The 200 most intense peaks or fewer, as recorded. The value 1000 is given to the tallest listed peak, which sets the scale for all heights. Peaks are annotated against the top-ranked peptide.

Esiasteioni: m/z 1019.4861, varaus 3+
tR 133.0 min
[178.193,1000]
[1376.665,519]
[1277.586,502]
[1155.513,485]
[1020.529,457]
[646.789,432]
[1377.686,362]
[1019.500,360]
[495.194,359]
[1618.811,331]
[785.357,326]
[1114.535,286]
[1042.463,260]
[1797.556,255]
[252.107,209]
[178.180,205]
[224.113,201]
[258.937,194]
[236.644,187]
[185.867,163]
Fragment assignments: 1114.535 [y9]; 1376.665 [y11 +VY]; 495.194 [b4]; 1155.513 [b10]; 646.789 [b11^2 +H]; 224.113 [internal NH-CO]; 252.107 [internal NH]
Leading candidate: NNHETQFGINHFAGIVYYETQGFLEK
How sure: 0.60
Other candidates: none of these [0.40]

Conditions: The sample was sourced from Homo sapiens. Recorded for this sample: material: retinal pigment epithelium, organelle-enriched fraction; clinical group: early AMD (Minnesota Grading System stage 2). Cleavage enzyme: trypsin. Recorded on Orbitrap Fusion Lumos.